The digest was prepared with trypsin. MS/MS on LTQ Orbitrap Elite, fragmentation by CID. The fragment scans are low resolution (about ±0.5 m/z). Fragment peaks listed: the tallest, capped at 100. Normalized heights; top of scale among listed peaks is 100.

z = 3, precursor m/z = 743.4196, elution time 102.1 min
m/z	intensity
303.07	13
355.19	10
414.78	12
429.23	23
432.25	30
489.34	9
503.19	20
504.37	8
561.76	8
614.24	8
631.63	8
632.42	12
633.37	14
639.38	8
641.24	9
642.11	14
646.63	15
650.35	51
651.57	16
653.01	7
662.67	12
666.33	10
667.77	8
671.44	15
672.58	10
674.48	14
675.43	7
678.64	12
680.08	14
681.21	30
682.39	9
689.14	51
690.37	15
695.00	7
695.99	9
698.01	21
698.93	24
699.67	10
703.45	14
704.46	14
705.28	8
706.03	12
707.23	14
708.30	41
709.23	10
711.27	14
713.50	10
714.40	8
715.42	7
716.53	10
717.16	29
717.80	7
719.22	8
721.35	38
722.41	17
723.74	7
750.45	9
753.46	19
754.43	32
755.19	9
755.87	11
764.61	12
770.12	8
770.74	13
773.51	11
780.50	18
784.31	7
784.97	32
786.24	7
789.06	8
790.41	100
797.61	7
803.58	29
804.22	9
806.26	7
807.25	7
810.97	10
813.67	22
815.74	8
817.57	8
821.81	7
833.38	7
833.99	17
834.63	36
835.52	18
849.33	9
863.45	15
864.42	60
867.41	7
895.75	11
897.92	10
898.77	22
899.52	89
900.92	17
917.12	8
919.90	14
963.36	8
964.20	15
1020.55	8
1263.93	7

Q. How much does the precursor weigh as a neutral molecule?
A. Evaluating 3 × (m/z − 1.00728) gives 2227.237 Da.

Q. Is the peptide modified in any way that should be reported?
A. No, none.

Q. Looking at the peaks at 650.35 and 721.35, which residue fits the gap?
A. Spacing 71.00 -> alanine (A), residue mass 71.04.

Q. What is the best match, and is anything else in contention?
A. IPALLYLPGQQSLLAFAEQR, secure, 99%

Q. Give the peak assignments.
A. 303.07 [y2], 432.25 [y3], 503.19 [y4], 504.37 [y4 M+1], 632.42 [y5-H2O or b12-H2O^2+], 650.35 [y5], 671.44 [b6], 674.48 [y12^2+], 689.14 [b13-H2O^2+], 698.01 [b13^2+], 721.35 [y6], 722.41 [y6 M+1], 754.43 [b14^2+], 790.41 [b15^2+], 817.57 [y7-NH3], 834.63 [y7], 835.52 [y7 M+1], 863.45 [b16^2+ or b8-H2O]